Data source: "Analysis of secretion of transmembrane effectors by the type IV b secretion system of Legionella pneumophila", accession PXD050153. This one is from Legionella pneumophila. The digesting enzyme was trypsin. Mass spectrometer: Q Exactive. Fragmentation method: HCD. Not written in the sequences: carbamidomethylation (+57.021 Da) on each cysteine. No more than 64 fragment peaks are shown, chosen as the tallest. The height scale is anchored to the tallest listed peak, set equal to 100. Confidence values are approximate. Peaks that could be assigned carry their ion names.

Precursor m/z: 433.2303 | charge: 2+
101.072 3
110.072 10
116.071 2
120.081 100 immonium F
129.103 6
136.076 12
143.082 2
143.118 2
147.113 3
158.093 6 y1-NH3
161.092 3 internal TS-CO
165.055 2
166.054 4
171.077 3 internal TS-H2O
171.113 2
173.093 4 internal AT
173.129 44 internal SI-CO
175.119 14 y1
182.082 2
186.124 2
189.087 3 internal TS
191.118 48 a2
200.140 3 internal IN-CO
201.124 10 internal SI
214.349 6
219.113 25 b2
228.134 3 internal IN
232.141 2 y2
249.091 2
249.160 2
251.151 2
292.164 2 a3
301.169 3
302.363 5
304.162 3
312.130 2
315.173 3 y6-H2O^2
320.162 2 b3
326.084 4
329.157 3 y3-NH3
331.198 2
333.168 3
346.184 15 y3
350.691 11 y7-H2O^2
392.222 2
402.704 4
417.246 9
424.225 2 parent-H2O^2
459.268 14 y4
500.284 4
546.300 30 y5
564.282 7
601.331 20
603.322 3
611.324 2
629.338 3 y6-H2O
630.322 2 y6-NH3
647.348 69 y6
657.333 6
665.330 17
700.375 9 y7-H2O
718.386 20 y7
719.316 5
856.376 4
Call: FATSINGR [99%]
PTMs: none
Formula: C37H60N12O12
Calculated mass: 864.4454 Da
Precursor mass error: +0.8 ppm
Intensity explained: 73%
Bond coverage: 7 of 7
Precursor neutral mass: 864.446 Da
Peptide ends: one end was not made by the enzyme